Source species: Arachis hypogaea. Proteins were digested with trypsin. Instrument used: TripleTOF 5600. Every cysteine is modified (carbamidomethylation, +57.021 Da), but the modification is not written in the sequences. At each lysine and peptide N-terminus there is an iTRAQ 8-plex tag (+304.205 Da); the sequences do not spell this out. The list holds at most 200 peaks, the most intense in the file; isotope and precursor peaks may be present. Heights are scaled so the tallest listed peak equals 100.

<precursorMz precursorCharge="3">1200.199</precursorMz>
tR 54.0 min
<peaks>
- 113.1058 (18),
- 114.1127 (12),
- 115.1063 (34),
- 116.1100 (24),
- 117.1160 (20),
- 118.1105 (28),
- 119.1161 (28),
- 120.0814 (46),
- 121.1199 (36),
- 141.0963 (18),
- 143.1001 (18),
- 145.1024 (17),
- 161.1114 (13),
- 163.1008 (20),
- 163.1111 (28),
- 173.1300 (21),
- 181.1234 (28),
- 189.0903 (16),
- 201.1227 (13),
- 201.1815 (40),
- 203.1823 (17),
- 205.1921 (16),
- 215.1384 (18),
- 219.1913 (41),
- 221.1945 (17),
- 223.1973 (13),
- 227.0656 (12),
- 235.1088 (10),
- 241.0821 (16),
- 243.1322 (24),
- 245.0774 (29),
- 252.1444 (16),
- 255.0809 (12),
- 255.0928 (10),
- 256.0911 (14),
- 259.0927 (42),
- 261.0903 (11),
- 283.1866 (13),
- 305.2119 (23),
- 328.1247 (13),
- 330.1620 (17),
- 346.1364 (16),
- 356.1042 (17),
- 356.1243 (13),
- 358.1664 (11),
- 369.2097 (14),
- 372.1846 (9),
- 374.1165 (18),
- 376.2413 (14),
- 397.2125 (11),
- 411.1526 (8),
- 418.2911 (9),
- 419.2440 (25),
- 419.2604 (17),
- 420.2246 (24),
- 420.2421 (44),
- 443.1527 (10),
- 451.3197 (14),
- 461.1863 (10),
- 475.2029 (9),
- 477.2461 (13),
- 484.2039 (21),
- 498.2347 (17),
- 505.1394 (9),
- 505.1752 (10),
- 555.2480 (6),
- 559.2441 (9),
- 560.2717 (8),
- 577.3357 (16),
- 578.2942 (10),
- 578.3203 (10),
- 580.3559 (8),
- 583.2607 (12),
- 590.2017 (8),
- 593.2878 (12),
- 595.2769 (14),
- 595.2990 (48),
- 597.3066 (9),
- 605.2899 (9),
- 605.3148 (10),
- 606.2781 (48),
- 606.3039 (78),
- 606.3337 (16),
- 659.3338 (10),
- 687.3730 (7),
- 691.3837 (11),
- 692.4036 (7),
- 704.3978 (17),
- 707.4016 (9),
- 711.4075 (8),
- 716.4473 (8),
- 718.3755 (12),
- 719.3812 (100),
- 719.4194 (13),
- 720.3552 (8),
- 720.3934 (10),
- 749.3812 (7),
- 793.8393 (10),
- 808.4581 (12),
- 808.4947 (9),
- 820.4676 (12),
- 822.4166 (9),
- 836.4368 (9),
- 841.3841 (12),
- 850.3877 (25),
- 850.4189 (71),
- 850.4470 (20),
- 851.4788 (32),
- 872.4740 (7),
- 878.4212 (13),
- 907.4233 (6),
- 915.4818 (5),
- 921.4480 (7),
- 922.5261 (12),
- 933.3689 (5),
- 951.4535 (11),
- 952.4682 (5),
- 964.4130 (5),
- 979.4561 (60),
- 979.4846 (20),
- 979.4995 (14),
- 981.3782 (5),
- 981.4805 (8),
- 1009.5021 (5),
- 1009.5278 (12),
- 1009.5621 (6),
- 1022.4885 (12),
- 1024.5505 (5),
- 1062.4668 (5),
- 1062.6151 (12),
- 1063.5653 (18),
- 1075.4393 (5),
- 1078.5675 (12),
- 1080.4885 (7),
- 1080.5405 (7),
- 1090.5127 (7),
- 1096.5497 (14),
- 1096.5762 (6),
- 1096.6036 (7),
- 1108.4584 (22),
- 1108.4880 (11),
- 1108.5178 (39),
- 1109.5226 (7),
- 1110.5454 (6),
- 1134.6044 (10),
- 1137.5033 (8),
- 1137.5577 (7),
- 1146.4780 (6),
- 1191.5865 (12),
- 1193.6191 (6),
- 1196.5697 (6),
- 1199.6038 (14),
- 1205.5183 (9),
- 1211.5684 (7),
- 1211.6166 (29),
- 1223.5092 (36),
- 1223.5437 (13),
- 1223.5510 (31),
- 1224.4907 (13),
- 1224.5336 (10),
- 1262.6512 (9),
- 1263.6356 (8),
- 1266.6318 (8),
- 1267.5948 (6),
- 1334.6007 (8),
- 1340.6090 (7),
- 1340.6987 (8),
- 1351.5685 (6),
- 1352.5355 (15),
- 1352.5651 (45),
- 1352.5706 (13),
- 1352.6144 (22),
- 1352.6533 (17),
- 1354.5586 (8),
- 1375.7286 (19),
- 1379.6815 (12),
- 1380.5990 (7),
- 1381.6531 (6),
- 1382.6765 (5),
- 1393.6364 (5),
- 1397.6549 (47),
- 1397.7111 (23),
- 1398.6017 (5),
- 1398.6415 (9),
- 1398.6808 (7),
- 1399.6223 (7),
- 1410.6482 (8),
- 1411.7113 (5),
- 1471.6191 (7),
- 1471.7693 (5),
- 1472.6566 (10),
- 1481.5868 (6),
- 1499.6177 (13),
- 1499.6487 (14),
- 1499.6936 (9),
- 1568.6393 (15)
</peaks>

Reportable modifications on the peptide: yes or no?
The answer is no.

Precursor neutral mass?
3597.575 Da, the result of (m/z minus 1.00728) times 3.

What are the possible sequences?
DGEIMEEDEFSLEELMGEDSSNKDEL, probability 99%

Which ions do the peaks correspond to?
- y4, 808.4581
- y5 +N, 922.5261
- y6 +S, 1009.5278
- y7 +S, 1096.5762
- y8 +D, 1211.6166
- y10 +GE, 1397.6549
- b1 +D, 420.2421
- b3 +GE, 606.3039
- b4 +I, 719.3812
- b5 +M, 850.4189
- b6 +E, 979.4846
- b7 +E, 1108.5178
- b8 +D, 1223.5437
- b9 +E, 1352.5706
- b10 +F, 1499.6487
- y2-H2O, 243.1322
- y3-H2O, 358.1664
- y7-H2O, 1078.5675
- y8-H2O²⁺, 597.3066
- y10-H2O, 1379.6815
- b7-H2O, 1090.5127
- b8-H2O, 1205.5183
- internal-EED, 374.1165
- tag ion, 305.2119
- reporter, 113.1058
- reporter, 114.1127
- reporter, 115.1063
- reporter, 116.1100
- reporter, 117.1160
- reporter, 118.1105
- reporter, 119.1161
- reporter, 121.1199
- b7+i, 1109.5226

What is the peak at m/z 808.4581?
The peak at m/z 808.4581 comes from y4, that is, the last 4 residues (KDEL), charge 1+.

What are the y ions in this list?
y4, y5, y6, y7, y8 and y10.

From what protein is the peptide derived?
protein disulfide-isomerase (Ahy_B07g088217, A0A444YDZ8), residues 423 to 448; the same sequence is also encoded elsewhere (other genes: 1).

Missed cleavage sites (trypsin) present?
1, located after K23.